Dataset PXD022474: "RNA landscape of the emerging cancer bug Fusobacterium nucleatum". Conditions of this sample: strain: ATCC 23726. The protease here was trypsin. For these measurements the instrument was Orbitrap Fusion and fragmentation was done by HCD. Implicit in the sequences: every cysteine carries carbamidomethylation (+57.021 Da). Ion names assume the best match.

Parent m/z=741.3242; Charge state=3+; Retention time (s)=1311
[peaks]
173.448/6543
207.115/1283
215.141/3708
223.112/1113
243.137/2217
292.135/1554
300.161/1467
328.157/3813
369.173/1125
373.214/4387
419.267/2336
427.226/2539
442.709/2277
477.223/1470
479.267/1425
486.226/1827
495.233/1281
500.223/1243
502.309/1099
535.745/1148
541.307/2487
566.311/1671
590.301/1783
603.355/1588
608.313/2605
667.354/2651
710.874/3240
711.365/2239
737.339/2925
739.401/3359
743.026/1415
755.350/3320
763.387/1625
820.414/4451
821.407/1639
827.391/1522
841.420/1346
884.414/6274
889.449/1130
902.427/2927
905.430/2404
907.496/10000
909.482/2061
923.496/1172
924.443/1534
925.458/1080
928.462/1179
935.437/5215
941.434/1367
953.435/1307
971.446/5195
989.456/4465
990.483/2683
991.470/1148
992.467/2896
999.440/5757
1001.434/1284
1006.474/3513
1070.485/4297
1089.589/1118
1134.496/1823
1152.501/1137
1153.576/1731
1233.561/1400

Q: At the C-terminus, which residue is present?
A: Lysine, symbol K.

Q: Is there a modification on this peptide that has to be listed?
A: Yes. Reportable: oxidation on M6 and oxidation on M15.

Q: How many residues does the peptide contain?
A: 19 residues in total.

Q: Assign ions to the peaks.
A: 215.14 is a2 | 243.14 is b2 | 369.17 is b6-H2O(2+) | 419.27 is y4 | 442.71 is y8(2+) | 479.27 is b4 | 486.23 is b8-H2O(2+) | 495.23 is b8(2+) | 500.22 is y9(2+) | 502.31 is y5-CH4SO | 535.75 is y10(2+) | 566.31 is y5 | 590.30 is b5-H2O | 603.36 is y6-CH4SO | 608.31 is b5 | 667.35 is y6 | 737.34 is b6-H2O | 755.35 is b6 | 763.39 is y7-CH4SO | 820.41 is y8-CH4SO | 827.39 is y7 | 884.41 is b7-H2O | 902.43 is b7 | 925.46 is b8-CH4SO | 935.44 is y9-CH4SO | 971.45 is b8-H2O | 989.46 is b8 | 999.44 is y9 | 1006.47 is y10-CH4SO | 1070.49 is y10

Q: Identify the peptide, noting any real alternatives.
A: EIVHEM[Oxidation]FSYADGCTM[Oxidation]SGKK (firm, 99%)

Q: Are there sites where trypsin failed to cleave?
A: 1 in total, after K18.

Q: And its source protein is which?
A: Tyrosine phenol-lyase (tpl, Q8RHM6), residues 242 to 260.